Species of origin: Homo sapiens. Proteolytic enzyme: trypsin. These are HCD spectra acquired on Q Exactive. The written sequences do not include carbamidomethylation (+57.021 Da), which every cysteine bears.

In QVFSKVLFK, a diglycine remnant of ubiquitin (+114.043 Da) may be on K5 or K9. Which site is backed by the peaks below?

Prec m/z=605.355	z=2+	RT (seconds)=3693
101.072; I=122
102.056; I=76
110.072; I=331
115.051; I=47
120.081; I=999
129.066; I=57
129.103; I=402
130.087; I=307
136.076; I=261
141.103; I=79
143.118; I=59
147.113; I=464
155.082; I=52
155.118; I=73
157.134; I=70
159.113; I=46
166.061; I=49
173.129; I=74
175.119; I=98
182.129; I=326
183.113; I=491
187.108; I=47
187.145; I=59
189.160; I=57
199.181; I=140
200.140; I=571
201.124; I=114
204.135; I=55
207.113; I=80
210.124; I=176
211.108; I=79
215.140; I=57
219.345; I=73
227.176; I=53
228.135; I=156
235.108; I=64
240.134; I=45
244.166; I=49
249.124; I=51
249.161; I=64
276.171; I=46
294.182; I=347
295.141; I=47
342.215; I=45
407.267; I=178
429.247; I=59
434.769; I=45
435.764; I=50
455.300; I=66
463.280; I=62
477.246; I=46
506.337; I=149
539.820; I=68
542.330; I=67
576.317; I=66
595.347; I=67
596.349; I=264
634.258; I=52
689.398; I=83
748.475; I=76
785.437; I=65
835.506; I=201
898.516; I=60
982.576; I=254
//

The modification is placed on K5, which gives QVFSK(gg)VLFK. It is K5, and not K9, that fits y(1) at 147.113, y(2) at 294.182 and y(3) at 407.267.

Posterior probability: 99%
What each peak is:
| m/z | ion |
|---|---|
| 147.113 | y(1) |
| 294.182 | y(2) |
| 407.267 | y(3) |
| 506.337 | y(4) |
| 748.475 | y(5) |
| 835.506 | y(6) |
| 982.576 | y(7) |
| 228.135 | b(2) |
| 129.103 | y(1)-H2O |
| 130.087 | y(1)-NH3 |
| 276.171 | y(2)-H2O |
| 210.124 | b(2)-H2O |
| 211.108 | b(2)-NH3 |
| 785.437 | b(6)-H2O |
| 898.516 | b(7)-H2O |
| 101.072 | a(1) |
| 200.140 | a(2) |
| 596.349 | precursor-H2O^2+ |
| 207.113 | internal FS-CO |
| 235.108 | internal FS |
| 342.215 | internal K(gg)V |
| 429.247 | internal SK(gg)V |
| 455.300 | internal K(gg)VL |
| 477.246 | internal FSK(gg) |
| 542.330 | internal SK(gg)VL |
| 576.317 | internal VFSK(gg) |
| 120.081 | F immonium |